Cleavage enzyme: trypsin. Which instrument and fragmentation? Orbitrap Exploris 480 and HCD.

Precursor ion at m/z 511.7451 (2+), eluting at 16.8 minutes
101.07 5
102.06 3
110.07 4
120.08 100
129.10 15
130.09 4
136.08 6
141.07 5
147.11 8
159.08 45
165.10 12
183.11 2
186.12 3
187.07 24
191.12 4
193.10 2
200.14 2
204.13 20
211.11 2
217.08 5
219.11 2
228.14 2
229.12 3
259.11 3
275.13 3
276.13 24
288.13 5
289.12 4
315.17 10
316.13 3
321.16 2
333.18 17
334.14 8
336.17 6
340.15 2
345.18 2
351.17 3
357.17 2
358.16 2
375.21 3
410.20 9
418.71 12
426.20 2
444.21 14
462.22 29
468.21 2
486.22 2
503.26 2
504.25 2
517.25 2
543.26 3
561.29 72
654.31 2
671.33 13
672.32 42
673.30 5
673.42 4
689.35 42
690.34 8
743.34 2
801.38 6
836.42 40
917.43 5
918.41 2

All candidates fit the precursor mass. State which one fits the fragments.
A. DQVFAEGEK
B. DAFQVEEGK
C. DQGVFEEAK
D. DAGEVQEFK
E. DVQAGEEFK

Pick B, DAFQVEEGK. Per candidate, the matched b and y ions number 3 for A, 11 for B, 1 for C, 4 for D and 1 for E.

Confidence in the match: very high, 99%
Assignments:
| m/z | ion |
|---|---|
| 147.11 | y1 |
| 204.13 | y2 |
| 333.18 | y3 |
| 462.22 | y4 |
| 561.29 | y5 |
| 689.35 | y6 |
| 345.18 | y6++ |
| 836.42 | y7 |
| 418.71 | y7++ |
| 187.07 | b2 |
| 334.14 | b3 |
| 129.10 | y1-H2O |
| 130.09 | y1-NH3 |
| 186.12 | y2-H2O |
| 315.17 | y3-H2O |
| 444.21 | y4-H2O |
| 672.32 | y6-NH3 |
| 336.17 | y6-H2O++ |
| 410.20 | y7-NH3++ |
| 316.13 | b3-H2O |
| 543.26 | b5-H2O |
| 159.08 | a2 |
| 191.12 | internal-AF-CO |
| 200.14 | internal-QV-CO |
| 211.11 | internal-VE-H2O |
| 219.11 | internal-AF |
| 228.14 | internal-QV |
| 229.12 | internal-VE |
| 276.13 | internal-FQ |
| 486.22 | internal-QVEE |
| 504.25 | internal-FQVE |
| 101.07 | imm. Q |
| 102.06 | imm. E |
| 120.08 | imm. F |